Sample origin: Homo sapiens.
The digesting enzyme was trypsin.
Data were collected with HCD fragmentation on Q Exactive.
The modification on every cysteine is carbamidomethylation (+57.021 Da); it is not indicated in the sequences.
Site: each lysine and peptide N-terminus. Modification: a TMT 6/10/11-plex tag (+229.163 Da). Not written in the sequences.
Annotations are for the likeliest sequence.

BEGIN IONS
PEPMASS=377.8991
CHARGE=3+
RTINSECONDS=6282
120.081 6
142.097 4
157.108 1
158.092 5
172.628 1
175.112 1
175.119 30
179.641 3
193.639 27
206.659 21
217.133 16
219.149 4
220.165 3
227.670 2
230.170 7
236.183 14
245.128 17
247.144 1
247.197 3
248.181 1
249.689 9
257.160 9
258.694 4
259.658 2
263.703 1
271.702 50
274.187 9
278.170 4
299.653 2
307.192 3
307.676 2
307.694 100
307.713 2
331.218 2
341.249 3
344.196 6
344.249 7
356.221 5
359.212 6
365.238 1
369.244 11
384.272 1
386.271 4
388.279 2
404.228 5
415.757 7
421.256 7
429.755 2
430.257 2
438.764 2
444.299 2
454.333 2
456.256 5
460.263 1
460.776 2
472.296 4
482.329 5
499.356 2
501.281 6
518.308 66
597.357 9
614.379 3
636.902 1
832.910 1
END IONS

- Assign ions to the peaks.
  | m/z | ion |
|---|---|
| 175.119 | y1 |
| 274.187 | y2 |
| 421.256 | y3 |
| 518.308 | y4 |
| 259.658 | y4²⁺ |
| 386.271 | b1 |
| 193.639 | b1²⁺ |
| 499.356 | b2 |
| 614.379 | b3 |
| 307.694 | b3²⁺ |
| 356.221 | b4²⁺ |
| 429.755 | b5²⁺ |
| 157.108 | y1-H2O |
| 158.092 | y1-NH3 |
| 257.160 | y2-NH3 |
| 404.228 | y3-NH3 |
| 501.281 | y4-NH3 |
| 482.329 | b2-NH3 |
| 597.357 | b3-NH3 |
| 217.133 | internal PF-CO |
| 219.149 | internal FV-CO |
| 245.128 | internal PF |
| 247.144 | internal FV |
| 344.196 | internal PFV |
| 120.081 | immonium F |
| 230.170 | tag ion |
| 430.257 | b5²⁺ M+1 |

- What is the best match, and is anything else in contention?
  RIDPFVR (prob. 99%)

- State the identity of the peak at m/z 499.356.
  The ion b2 accounts for m/z 499.356: the first 2 residues (RI), charge 1+.

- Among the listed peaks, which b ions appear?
  b1, b2, b3, b4 and b5.

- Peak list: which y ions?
  y1, y2, y3 and y4.